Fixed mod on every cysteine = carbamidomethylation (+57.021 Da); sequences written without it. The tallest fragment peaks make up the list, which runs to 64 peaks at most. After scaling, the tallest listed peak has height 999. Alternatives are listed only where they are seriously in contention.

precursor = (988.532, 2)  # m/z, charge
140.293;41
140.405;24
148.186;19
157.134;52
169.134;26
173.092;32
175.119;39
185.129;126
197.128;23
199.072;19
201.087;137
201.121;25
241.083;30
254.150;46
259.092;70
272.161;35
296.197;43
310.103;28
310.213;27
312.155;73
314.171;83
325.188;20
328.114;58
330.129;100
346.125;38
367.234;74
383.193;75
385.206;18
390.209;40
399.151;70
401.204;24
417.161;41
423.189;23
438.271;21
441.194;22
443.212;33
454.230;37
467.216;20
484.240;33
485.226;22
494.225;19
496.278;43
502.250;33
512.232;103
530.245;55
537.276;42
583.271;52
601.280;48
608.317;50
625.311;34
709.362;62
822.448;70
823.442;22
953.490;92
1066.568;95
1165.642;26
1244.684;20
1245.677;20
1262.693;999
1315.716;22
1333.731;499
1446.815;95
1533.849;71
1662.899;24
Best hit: IAEESIAPVLMLTAFSQR (almost certain)
Formula: C88H146N22O27S; Explained intensity: 79%; Cleavages seen: 15 of 17; Protein: Response regulator (OGH68_08680, A0ABY6I3J7); Protein positions: 90-107; Precursor neutral mass: 1975.049 Da; Order taken from the database: I1-A2, S16-Q17
Explained peaks: {"y1+": 175.12, "y3+": 390.21, "y4+": 537.28, "y5+": 608.32, "y6+": 709.36, "y7+": 822.45, "y8+": 953.49, "y9+": 1066.57, "y10+": 1165.64, "y11+": 1262.69, "y12+": 1333.73, "y13+": 1446.82, "y14+": 1533.85, "y15+": 1662.90, "b2+": 185.13, "b3+": 314.17, "b4+": 443.21, "b5+": 530.25, "y11-H2O+": 1244.68, "y11-NH3+": 1245.68, "y12-H2O+": 1315.72, "y15-NH3++": 823.44, "b5-H2O+": 512.23, "a2+": 157.13, "a5+": 502.25, "int PV-CO": 169.13, "int TA": 173.09, "int PV": 197.13, "int AE": 201.09, "int EE-H2O": 241.08, "int SIA-H2O": 254.15, "int EE": 259.09, "int SIA": 272.16, "int PVL": 310.21, "int EES-H2O": 328.11, "int AEE": 330.13, "int EES": 346.13, "int ESIA": 401.20, "int AEES": 417.16}

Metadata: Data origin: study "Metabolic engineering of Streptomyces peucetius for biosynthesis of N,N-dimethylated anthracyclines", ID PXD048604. The sample was sourced from Streptomyces peucetius subsp. caesius. The enzyme used for digestion was trypsin. The peptide ions were fragmented by HCD; the mass spectrometer was Q Exactive HF.